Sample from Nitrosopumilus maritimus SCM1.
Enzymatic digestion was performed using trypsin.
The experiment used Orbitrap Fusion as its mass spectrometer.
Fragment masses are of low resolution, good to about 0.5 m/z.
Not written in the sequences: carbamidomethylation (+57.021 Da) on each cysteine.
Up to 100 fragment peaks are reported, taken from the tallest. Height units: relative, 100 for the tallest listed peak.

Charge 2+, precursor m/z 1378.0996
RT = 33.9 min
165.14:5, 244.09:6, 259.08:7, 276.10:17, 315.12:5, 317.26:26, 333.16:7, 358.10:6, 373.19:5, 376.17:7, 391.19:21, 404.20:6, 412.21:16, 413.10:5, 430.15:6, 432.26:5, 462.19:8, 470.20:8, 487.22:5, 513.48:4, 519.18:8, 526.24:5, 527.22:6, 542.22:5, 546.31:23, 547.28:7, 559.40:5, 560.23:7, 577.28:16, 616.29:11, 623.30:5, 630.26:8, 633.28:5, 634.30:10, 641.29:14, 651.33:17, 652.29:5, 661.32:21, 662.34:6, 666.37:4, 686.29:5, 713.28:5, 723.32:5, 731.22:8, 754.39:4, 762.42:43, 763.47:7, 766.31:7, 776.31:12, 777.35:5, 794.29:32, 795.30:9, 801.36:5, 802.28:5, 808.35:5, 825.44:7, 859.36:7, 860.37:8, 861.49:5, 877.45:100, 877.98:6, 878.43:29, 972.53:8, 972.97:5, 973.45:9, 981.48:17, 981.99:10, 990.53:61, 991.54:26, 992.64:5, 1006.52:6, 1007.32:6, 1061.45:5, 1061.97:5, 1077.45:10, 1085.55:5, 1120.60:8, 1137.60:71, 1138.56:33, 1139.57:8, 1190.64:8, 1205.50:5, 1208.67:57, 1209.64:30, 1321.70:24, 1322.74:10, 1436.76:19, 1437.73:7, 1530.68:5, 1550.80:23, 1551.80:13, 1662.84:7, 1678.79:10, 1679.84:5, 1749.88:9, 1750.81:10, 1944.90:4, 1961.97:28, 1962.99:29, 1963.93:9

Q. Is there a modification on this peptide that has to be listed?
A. No.

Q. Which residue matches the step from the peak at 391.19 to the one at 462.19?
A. The residue matching the gap of 71.00 is alanine (A), residue mass 71.04.

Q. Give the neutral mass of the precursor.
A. The value is 2754.185 Da, the product of (m/z − 1.00728) and 2.

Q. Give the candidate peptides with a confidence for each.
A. FQDADGCPDAQNDLAFIDTDNDGIK - 99%

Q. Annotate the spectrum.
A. {"y3 +GIK": 317.26, "y4 +D": 432.26, "y5 +N": 546.31, "y6 +D": 661.32, "y7 +T": 762.42, "y8 +D": 877.45, "y9 +I": 990.53, "y10 +F": 1137.60, "y11 +A": 1208.67, "y12 +L": 1321.70, "y13 +D": 1436.76, "y14 +N": 1550.80, "y15 +Q": 1678.79, "y16 +A": 1749.88, "y18 +PD": 1961.97, "y18++": 981.48, "y19++ +C": 1061.45, "b2 +FQ": 276.10, "b3 +D": 391.19, "b4 +A": 462.19, "b5 +D": 577.28, "b6 +G": 634.30, "b7 +C": 794.29, "b9 +PD": 1006.52, "b10 +A": 1077.45, "b11 +Q": 1205.50, "y8-H2O": 859.36, "y8-NH3": 860.37, "y9-NH3": 973.45, "y10-NH3": 1120.60, "y11-H2O": 1190.64, "y18-NH3": 1944.90, "b2-NH3": 259.08, "b3-H2O": 373.19, "b5-H2O": 559.40, "b5-NH3": 560.23, "b6-H2O": 616.29, "b7-H2O": 776.31, "b14-NH3": 1530.68, "a7": 766.31, "y9-H2O or y18-H2O++": 972.53, "y5 13C": 547.28, "y6 13C": 662.34, "y7 13C": 763.47, "b7 13C": 795.30, "y8-NH3 13C": 861.49, "y9 13C": 991.54, "y10 13C": 1138.56, "y11 13C": 1209.64, "y12 13C": 1322.74, "y13 13C": 1437.73, "y14 13C": 1551.80, "y15 13C": 1679.84, "y16 13C": 1750.81, "y18 13C": 1962.99}

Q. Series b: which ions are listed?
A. b2, b3, b4, b5, b6, b7, b9, b10 and b11.

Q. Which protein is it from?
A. AAA ATPase containing von Willebrand factor type A (VWA) domain (Nmar_1528, A9A4X0), residues 150 to 174.